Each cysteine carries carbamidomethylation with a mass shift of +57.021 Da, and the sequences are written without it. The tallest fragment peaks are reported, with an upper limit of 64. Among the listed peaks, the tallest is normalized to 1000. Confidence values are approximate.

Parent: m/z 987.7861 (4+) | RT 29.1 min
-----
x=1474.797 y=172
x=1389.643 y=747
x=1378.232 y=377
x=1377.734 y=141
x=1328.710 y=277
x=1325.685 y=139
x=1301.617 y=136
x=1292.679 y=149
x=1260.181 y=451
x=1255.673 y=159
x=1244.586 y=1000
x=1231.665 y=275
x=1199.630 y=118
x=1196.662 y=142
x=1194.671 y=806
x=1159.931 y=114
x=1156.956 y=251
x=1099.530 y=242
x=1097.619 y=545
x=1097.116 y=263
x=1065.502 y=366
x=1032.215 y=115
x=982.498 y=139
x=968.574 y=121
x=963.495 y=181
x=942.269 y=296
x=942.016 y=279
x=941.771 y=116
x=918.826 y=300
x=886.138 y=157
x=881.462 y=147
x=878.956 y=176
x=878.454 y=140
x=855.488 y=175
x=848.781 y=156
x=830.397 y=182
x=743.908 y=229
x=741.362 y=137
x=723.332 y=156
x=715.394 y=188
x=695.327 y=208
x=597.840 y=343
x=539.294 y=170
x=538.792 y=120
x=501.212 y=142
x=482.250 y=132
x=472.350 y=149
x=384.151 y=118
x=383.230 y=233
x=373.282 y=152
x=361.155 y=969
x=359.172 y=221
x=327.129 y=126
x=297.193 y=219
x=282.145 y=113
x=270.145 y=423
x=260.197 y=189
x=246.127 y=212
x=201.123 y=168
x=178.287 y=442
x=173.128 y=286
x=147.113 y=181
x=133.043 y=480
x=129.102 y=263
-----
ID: [Acetyl]-AAPAKGENLSLVVHGPGDIRLENYPIPELGPNDVLLK (high)
Calculated monoisotopic mass: 3947.1157 Da; Mass error: -0.1 ppm; Intensity explained: 49%; Backbone bonds with an ion: 16 of 36; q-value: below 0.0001; Taxon: Mus musculus; Measured neutral mass: 3947.115 Da
Assigned peaks:
129.102,y1-H2O
147.113,y1
260.197,y2
282.145,b3
297.193,internal PAK
327.129,internal PND
373.282,y3
384.151,internal GPND
472.350,y4
482.250,b10-H2O++
538.792,b11-H2O++
539.294,internal PGDIR
597.840,y11++
715.394,b14++
743.908,b15++
848.781,b24+++
855.488,y8
878.454,b18++
878.956,b18++ 13C
886.138,y24+++
918.826,b26+++
941.771,y35++++
942.016,y35++++ 13C
942.269,y35++++ 13C2
963.495,b10-H2O
968.574,y9
1097.116,y19++
1097.619,y10
1194.671,y11
1231.665,y22++
1260.181,y23++
1328.710,y24++
1377.734,b26++
1378.232,y25++

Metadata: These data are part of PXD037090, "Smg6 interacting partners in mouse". Organism: Mus musculus. The study asks how the NMD endonuclease SMG6 acts in male germ cells and whether it links to the chromatoid body and the piRNA pathway. Testis lysates from adult mice were immunoprecipitated with anti-SMG6, anti-SMG7 or rabbit IgG control, and the bound proteins were identified by mass spectrometry. Sample details: material: chromatoid body from testis; genotype: control (Smg6 floxed, Ngn3-Cre negative); extract: DDX4 immunoprecipitation (chromatoid body isolation). Proteins were proteolysed with trypsin. Instrument: LTQ Orbitrap Elite (fragmentation by HCD).